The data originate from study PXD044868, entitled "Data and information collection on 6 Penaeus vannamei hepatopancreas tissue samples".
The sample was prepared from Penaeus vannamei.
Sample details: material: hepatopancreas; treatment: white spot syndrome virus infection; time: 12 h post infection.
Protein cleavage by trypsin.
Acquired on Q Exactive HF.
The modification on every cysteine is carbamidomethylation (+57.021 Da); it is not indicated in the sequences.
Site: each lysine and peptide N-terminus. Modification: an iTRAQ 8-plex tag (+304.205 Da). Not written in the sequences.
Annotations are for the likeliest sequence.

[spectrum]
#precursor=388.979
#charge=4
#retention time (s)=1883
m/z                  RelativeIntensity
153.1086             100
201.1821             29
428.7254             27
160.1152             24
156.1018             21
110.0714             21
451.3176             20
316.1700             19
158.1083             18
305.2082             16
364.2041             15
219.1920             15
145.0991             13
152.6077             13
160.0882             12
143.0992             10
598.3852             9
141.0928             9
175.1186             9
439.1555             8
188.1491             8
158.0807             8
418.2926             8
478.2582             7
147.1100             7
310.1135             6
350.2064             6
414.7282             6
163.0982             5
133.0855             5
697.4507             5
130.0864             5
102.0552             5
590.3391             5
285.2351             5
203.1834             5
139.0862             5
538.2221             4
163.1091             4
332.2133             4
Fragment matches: 428.7254: b5²⁺, 110.0714: immonium H, 451.3176: y1, 364.2041: b4²⁺, 598.3852: y2, 439.1555: N[Deamidated]GHE internal, 418.2926: b1, 478.2582: b6²⁺, 310.1135: N[Deamidated]GH internal, 697.4507: y3, 102.0552: immonium E, 590.3391: b3
Likeliest peptide: LN[Deamidated]GHEVFK - 95%
Mods: deamidation on N2
Calculated monoisotopic mass: 1551.8871 Da